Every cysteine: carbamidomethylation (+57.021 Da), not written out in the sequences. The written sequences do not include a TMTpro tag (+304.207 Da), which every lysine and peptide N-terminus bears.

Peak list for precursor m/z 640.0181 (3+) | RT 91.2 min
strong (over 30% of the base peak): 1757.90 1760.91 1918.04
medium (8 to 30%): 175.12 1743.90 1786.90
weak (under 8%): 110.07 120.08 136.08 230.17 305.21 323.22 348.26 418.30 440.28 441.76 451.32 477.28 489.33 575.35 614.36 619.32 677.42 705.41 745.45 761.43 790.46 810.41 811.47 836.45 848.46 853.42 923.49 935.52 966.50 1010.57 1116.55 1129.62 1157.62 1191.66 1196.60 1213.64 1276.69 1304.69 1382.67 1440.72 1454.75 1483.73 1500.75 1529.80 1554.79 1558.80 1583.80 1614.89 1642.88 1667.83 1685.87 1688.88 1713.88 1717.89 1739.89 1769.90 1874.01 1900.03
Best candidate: no peptide assigned
Observed mass: 1917.032 Da

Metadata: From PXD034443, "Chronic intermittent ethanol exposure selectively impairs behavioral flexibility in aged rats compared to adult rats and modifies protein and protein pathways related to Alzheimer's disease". Sample species: Rattus norvegicus. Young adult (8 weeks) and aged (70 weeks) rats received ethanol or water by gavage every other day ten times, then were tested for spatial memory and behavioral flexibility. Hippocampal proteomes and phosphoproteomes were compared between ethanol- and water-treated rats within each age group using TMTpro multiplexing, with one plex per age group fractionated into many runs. The sample: material: hippocampus; time: aged (70 weeks old at start); tmt mix: ethanol gavage and water gavage rats; fraction: 14. The sample was digested using trypsin. MS instrument: Q Exactive HF.